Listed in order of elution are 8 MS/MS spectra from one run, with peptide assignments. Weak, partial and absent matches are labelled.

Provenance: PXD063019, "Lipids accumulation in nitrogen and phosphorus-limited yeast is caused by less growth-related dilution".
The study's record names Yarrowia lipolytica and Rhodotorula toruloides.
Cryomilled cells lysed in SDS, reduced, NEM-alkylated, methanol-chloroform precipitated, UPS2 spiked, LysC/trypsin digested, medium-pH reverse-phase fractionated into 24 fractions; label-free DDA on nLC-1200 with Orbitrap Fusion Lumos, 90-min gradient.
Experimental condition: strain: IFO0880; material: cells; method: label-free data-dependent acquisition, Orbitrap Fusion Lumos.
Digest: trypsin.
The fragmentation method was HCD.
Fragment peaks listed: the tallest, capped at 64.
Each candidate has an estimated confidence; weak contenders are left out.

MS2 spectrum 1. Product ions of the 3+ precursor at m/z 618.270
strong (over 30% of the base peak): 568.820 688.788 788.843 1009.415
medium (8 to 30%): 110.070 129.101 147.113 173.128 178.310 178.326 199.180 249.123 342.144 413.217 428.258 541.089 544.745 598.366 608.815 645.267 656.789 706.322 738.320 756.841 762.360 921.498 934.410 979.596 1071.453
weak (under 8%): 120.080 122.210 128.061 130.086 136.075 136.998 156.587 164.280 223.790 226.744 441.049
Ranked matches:
1. EFTVSAM[Oxidation]HGDMEQAQR, 90%
Mods: oxidation on M7 | Matched intensity: 49% | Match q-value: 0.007 | Residues whose order the peaks leave open: E1-F2, A6-M7, G9-D10, M11-R16
Annotation:
110.070 imm(H)
120.080 imm(F)
249.123 a2+
645.267 y11++
656.789 y12-CH4SO++
688.788 y12++
706.322 y13-CH4SO++
738.320 y13++
756.841 y14-CH4SO++
762.360 y6+
788.843 y14++
934.410 y8+
1071.453 y9+

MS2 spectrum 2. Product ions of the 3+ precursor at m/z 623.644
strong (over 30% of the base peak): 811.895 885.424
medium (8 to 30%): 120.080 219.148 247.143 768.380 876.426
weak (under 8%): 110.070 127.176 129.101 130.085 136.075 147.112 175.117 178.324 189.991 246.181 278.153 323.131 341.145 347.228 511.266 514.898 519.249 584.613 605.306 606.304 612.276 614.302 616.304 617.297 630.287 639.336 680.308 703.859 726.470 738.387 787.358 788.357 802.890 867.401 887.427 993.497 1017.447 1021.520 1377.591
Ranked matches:
1. VFSEEQRPGTPMYTVK, 99%
Mods: none | Matched intensity: 72% | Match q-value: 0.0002 | Residues whose order the peaks leave open: Q6-R7, P8-T10, P11-Y13
Annotation:
120.080 imm(F)
129.101 y1-H2O+
130.085 y1-NH3+
136.075 imm(Y)
147.112 y1+
219.148 a2+
246.181 y2+
247.143 b2+
347.228 y3+
639.336 y11++
703.859 y12++
738.387 y6+
768.380 y13++
802.890 y14-H2O++
811.895 y14++
876.426 b7+
885.424 y15++
993.497 y9+

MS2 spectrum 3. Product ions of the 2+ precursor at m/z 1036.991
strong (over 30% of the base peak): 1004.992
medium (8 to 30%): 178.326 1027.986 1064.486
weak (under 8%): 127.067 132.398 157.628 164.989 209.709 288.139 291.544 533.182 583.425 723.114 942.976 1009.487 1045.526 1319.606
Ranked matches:
1. GMVFSEEQRPGTPM[Oxidation]YTVK, 60%
Annotation:
288.139 b3+
942.976 y16++
1004.992 precursor-CH4SO++
1027.986 precursor-H2O++
1064.486 b9+
1319.606 b12+

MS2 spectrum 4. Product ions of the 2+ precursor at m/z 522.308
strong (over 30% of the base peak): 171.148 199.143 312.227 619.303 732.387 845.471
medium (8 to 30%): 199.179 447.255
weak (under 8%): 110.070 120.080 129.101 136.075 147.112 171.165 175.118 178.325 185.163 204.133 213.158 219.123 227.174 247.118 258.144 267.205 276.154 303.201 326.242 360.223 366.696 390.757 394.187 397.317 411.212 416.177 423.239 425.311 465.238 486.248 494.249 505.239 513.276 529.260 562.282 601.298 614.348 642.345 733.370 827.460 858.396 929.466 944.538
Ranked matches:
1. VVLIGDSGVGK, 80%
2. VVILGDSGVGK, 20%
Annotation (best match):
129.101 y1-H2O+
147.112 y1+
171.148 a2+
185.163 int(VL-CO)
199.143 b2+
199.179 int(LI-CO)
204.133 y2+
213.158 int(VL)
227.174 int(LI)
303.201 y3+
312.227 b3+
326.242 int(VLI)
360.223 y4+
366.696 y8++
397.317 a4+
423.239 y9++
425.311 b4+
447.255 y5+
562.282 y6+
601.298 y7-H2O+
619.303 y7+
732.387 y8+
827.460 y9-H2O+
845.471 y9+
944.538 y10+

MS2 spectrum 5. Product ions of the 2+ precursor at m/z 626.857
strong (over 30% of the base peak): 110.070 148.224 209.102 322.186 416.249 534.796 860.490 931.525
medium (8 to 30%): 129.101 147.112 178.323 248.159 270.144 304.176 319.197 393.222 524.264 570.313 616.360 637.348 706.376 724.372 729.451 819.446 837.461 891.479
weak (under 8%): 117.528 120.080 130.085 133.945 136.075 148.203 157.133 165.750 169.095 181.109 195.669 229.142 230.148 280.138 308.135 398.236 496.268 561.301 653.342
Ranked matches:
1. LAHAMLSIPATK, 99%
Mods: none | Matched intensity: 85% | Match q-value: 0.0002 | Residues whose order the peaks leave open: none
Annotation:
110.070 imm(H)
129.101 y1-H2O+
130.085 y1-NH3+
147.112 y1+
157.133 a2+
169.095 int(PA)
181.109 int(AH-CO)
209.102 int(AH)
230.148 y2-H2O+
248.159 y2+
270.144 int(PAT)
280.138 int(AHA)
304.176 b3-H2O+
319.197 y3+
322.186 b3+
393.222 b4+
398.236 y4-H2O+
416.249 y4+
496.268 a5+
524.264 b5+
534.796 y10++
570.313 y11++
616.360 y6+
637.348 b6+
724.372 b7+
729.451 y7+
819.446 b8-H2O+
837.461 b8+
860.490 y8+
931.525 y9+

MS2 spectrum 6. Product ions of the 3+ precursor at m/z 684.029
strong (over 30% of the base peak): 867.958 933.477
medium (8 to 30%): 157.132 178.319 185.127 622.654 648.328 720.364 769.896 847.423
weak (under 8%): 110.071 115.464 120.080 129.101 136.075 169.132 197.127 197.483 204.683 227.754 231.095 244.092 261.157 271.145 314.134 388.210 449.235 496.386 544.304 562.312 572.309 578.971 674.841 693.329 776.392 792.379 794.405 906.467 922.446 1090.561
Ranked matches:
1. AIMPVVAGHDVIAQAQSGTGK, 90%
Mods: none | Matched intensity: 71% | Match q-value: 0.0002 | Residues whose order the peaks leave open: A1-I2, P4-V5, A7-V11, A15-Q16, S17-K21
Annotation:
110.071 imm(H)
129.101 y1-H2O+
157.132 a2+
169.132 int(PV-CO)
185.127 b2+
197.127 int(PV)
449.235 y5+
578.971 y18+++
622.654 y19+++
648.328 y7+
720.364 y15++
769.896 y16++
776.392 y8+
847.423 y9+
867.958 y18++
933.477 y19++
1090.561 b11+

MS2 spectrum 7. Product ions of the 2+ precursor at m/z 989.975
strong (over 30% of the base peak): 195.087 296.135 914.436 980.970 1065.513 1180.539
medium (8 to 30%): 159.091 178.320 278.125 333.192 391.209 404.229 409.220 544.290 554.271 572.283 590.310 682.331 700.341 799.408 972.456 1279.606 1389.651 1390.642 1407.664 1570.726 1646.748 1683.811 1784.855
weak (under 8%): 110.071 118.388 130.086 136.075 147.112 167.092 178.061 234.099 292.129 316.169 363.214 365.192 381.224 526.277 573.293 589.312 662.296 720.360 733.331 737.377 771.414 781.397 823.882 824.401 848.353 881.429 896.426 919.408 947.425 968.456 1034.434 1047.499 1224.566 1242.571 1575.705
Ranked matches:
1. GHTLYQVDPSGSFWAWK, 99%
Mods: none | Matched intensity: 90% | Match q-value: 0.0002 | Residues whose order the peaks leave open: G1-H2
Annotation:
110.071 imm(H)
130.086 y1-NH3+
136.075 imm(Y)
147.112 y1+
159.091 imm(W)
167.092 a2+
195.087 b2+
278.125 b3-H2O+
292.129 int(YQ)
296.135 b3+
316.169 y2-NH3+
333.192 y2+
381.224 a4+
391.209 b4-H2O+
404.229 y3+
409.220 b4+
544.290 a5+
554.271 b5-H2O+
572.283 b5+
590.310 y4+
662.296 int(PSGSFW)
682.331 b6-H2O+
700.341 b6+
737.377 y5+
771.414 a7+
781.397 b7-H2O+
799.408 b7+
823.882 b15++
824.401 y6+
881.429 y7+
896.426 b8-H2O+
914.436 b8+
968.456 y8+
980.970 precursor-H2O++
1047.499 y9-H2O+
1065.513 y9+
1180.539 y10+
1224.566 b12-H2O+
1242.571 b12+
1279.606 y11+
1389.651 b13+
1390.642 y12-NH3+
1407.664 y12+
1570.726 y13+
1575.705 b14+
1646.748 b15+
1683.811 y14+
1784.855 y15+

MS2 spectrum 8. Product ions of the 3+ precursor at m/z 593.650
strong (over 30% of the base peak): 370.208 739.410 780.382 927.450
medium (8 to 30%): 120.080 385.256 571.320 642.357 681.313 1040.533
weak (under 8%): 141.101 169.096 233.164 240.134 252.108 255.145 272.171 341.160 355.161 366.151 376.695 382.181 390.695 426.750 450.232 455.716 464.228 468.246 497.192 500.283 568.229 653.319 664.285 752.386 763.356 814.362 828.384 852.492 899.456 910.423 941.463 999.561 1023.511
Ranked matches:
1. NHNMALVFLPAADIPR, 99%
Mods: none | Matched intensity: 98% | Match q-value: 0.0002 | Residues whose order the peaks leave open: N1-H2, P15-R16
Annotation:
120.080 imm(F)
141.101 int(PA-CO)
169.096 int(PA)
240.134 int(PAA)
252.108 b2+
255.145 y2-NH3+
272.171 y2+
341.160 b6++
355.161 int(PAAD)
366.151 b3+
370.208 y7++
382.181 b7-NH3++
385.256 y3+
390.695 b7++
426.750 y8++
455.716 b8-NH3++
464.228 b8++
468.246 int(PAADI)
497.192 b4+
500.283 y4+
568.229 b5+
571.320 y5+
642.357 y6+
653.319 a6+
664.285 b6-NH3+
681.313 b6+
739.410 y7+
752.386 a7+
763.356 b7-NH3+
780.382 b7+
852.492 y8+
899.456 a8+
910.423 b8-NH3+
927.450 b8+
999.561 y9+
1023.511 b9-NH3+
1040.533 b9+